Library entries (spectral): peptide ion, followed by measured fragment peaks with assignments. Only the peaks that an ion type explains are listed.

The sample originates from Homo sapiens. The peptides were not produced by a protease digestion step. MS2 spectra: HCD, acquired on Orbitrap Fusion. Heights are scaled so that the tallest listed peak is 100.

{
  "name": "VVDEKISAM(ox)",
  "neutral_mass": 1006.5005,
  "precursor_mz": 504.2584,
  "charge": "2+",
  "productMz": [809.370, 171.149, 199.144, 166.053, 84.081, 486.256, 694.344, 908.438, 237.090, 565.302, 373.172, 437.207, 240.134, 324.123, 745.372, 86.096, 314.171, 771.424, 159.076, 355.161, 842.465, 84.044, 215.103, 458.261, 791.358, 454.724, 371.229, 684.392, 400.255, 258.144],
  "height": [100, 85, 50, 30, 20, 15, 10, 9, 7, 7, 5, 5, 5, 5, 5, 5, 4, 4, 4, 3, 3, 3, 3, 3, 3, 3, 3, 2, 2, 2],
  "annotation": ["y7", "a2", "b2", "y1", "immonium K-NH3", "int. DEKI", "y6", "y8", "y2", "y5", "int. DEK", "y4", "int. EK-H2O", "y3", "y7-CH4SO", "immonium L/I", "b3", "b7", "int. SA", "int. DEK-H2O", "b8", "immonium E-H2O", "int. VD", "int. EKIS", "y7-H2O", "y8++", "int. EKI", "b6", "int. KISA", "int. EK"]
}
Est. probability: 99%

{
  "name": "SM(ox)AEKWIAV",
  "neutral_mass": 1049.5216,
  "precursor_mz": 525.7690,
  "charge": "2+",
  "productMz": [86.096, 862.413, 189.123, 118.086, 84.080, 467.228, 235.074, 933.451, 749.328, 816.461, 515.261, 159.091, 171.076, 435.154, 306.111, 157.133, 185.128, 516.763, 685.331, 745.425, 493.769, 329.182, 431.710, 84.044],
  "height": [100, 55, 47, 40, 38, 35, 29, 24, 21, 20, 12, 12, 12, 11, 10, 9, 8, 8, 8, 6, 6, 6, 5, 5],
  "annotation": ["immonium L/I", "b7", "y2", "y1", "immonium K-NH3", "b8++", "b2", "b8", "b6", "y7", "int. AEKW", "immonium W", "b2-CH4SO", "b4", "b3", "int. IA-CO", "int. IA", "precursor-H2O++", "b6-CH4SO", "y6", "precursor-CH4SO++", "int. AEK", "b7++", "immonium E-H2O"]
}
Est. probability: 99%